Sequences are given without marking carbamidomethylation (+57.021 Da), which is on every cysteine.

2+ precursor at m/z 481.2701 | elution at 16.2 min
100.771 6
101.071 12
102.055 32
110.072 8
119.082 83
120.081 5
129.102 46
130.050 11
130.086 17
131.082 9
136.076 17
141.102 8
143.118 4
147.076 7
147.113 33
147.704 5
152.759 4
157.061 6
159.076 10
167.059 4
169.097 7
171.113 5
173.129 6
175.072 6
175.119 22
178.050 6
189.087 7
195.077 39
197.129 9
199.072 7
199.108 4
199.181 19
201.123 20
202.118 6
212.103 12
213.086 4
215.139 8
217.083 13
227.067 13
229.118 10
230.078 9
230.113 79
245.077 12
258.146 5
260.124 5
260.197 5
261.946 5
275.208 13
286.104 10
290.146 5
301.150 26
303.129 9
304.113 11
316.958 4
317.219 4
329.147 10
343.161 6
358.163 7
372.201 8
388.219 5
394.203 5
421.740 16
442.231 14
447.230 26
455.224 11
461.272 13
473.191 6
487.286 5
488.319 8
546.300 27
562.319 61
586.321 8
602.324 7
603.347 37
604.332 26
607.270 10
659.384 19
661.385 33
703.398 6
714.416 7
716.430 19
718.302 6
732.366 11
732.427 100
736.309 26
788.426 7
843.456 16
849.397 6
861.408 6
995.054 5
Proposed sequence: TQAVTSNLK 99%
PTMs: none; Theoretical neutral mass: 960.5240 Da; Precursor mass error: +1.7 ppm; Cleavages seen: 6 of 8; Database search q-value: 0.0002; Protein match: Inositol-3-phosphate synthase (ino1, P9WKI1); Position in protein: 253-261; Taxon: Mycobacterium tuberculosis; Order taken from the database: T1-Q2, S6-N7
Fragment annotation: 147.113 [y1] | 260.197 [y2] | 461.272 [y4] | 562.319 [y5] | 661.385 [y6] | 732.427 [y7] | 230.113 [b2] | 301.150 [b3] | 129.102 [y1-H2O] | 130.086 [y1-NH3] | 714.416 [y7-H2O] | 843.456 [y8-NH3] | 421.740 [y8-H2O++] | 212.103 [b2-H2O] | 213.086 [b2-NH3] | 202.118 [a2] | 303.129 [internal TSN] | 101.071 [Q immonium]
Probably mixed in: TGTVTADVAK (2+, m/z 481.76): 159.076 [b2] | 260.124 [b3] | 317.219 [y3] | 604.332 [y6] | 703.398 [y7]

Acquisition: Species in the dataset: Homo sapiens and Mycobacterium tuberculosis H37Rv. Cleavage enzyme: trypsin. Mass spectrometer: Q Exactive HF-X.